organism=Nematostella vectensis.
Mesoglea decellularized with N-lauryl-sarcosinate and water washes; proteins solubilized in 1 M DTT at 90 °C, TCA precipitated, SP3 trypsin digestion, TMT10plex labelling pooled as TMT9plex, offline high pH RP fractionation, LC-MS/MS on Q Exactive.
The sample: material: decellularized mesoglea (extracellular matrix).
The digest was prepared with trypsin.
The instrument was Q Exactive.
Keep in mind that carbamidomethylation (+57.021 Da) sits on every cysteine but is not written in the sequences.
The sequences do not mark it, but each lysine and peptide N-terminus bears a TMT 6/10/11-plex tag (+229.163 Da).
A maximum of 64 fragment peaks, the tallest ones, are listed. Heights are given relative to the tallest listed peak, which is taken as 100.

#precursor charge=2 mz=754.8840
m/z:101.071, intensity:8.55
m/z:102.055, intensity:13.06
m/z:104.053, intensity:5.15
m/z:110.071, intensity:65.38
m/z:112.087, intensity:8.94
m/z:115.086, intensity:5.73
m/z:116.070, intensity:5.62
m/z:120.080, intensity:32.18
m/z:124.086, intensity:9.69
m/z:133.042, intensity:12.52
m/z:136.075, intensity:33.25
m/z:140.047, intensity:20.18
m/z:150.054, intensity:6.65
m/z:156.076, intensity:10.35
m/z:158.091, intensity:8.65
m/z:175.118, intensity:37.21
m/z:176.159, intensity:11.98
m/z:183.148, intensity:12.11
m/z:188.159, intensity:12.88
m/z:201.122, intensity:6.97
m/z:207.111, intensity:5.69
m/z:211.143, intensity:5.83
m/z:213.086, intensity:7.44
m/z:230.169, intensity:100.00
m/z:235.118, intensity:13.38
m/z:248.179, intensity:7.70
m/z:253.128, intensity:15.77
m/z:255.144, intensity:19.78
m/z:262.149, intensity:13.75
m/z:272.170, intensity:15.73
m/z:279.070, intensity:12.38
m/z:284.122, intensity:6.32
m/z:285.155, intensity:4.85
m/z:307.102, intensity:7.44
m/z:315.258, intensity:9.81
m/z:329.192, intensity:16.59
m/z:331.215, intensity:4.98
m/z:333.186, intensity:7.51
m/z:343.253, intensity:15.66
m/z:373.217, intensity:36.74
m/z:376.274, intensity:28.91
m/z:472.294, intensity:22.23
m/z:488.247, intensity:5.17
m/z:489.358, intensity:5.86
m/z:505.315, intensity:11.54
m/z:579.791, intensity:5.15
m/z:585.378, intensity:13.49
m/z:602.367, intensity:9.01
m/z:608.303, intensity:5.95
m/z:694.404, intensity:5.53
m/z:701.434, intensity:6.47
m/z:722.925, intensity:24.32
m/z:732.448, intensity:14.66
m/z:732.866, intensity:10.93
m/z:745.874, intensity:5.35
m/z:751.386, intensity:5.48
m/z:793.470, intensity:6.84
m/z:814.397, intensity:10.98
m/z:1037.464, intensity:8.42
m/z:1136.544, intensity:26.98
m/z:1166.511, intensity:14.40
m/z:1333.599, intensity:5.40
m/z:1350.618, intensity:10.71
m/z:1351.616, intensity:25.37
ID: IELFCEDTPR (near certain)
Modified residues: only the fixed ones | Elemental formula: C63[13C]4H106N15[15N]O21S | Calculated mass: 1507.7544 Da | Error: -0.6 ppm | Matched intensity: 45% | Bonds covered: 8 of 9 | From protein: Peptidyl-prolyl cis-trans isomerase (NEMVEDRAFT_v1g232984, A7SBP4) | Residues: 14-23 | Neutral mass: 1507.753 Da
Fragment annotation: 230.17 -> tag ion, 175.12 -> y1+, 373.22 -> y3+, 120.08 -> imm F, 1136.54 -> b7+, 472.29 -> b2+, 255.14 -> y2-NH3+, 272.17 -> y2+, 343.25 -> b1+, 732.45 -> b4+, 1166.51 -> y9+, 585.38 -> b3+, 102.06 -> imm E, 133.04 -> imm C(cam), 315.26 -> a1+, 112.09 -> imm R-NH3, 158.09 -> y1-NH3+, 1037.46 -> y8+, 745.87 -> precursor-H2O++, 488.25 -> y4+